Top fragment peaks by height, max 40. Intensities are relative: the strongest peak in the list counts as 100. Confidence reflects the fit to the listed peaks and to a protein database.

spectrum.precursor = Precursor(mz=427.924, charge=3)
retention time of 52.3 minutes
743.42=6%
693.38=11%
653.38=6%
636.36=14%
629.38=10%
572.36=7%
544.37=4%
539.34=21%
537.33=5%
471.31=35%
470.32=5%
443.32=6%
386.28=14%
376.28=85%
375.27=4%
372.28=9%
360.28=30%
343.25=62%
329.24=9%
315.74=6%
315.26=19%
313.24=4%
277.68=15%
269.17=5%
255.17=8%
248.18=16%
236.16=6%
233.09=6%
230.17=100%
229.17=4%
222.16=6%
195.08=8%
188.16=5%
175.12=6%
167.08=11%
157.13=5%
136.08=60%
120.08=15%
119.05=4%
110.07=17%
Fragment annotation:
  376.28 y1
  539.34 y2
  653.38 y3
  343.25 b1
  471.31 b2
  572.36 b3
  629.38 b4
  743.42 b5
  636.36 y3-NH3
  693.38 y4-NH3
  315.26 a1
  443.32 a2
  544.37 a3
  136.08 immonium Y
  230.17 tag ion
Peptide: (+229.16)-LQTGNYK(+229.16)
Probability correct: 0.99
Protein match: Leucine-rich PPR motif-containing protein, mitochondrial (LRPPRC, P42704); Taxon: Homo sapiens; Order taken from the database: none

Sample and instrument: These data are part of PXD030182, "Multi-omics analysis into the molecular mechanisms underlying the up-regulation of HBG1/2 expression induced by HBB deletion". Material from Homo sapiens was analysed. Conditions of this sample: strain: HUDEP2; material: cells; mixed conditions: wild type and HBB knockout. The sample was digested using trypsin. Fragmentation: HCD; instrument: LTQ Orbitrap.